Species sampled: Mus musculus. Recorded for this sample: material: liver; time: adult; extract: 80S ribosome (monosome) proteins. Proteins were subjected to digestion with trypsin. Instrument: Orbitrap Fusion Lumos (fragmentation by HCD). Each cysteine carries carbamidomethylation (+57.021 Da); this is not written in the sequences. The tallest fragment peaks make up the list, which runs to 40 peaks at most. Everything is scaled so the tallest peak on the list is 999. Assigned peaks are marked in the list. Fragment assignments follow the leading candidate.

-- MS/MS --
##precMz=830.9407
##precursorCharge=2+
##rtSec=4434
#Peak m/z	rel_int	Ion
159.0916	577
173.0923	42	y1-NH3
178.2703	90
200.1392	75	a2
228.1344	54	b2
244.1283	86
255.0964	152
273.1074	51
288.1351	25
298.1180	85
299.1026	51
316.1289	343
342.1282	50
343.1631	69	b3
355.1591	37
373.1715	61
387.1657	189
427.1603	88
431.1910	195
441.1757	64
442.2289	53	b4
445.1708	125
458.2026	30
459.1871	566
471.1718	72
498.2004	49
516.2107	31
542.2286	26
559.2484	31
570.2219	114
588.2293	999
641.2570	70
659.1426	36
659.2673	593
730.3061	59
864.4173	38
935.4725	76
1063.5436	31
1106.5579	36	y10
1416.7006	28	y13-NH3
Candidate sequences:
1. NIDVLKATAEEISSK[Carbamyl] [0.30]
2. NIDVLK[Carbamyl]ATAEEISSK [0.10]
The doubt is over which residue is modified.
Measured neutral mass: 1659.867 Da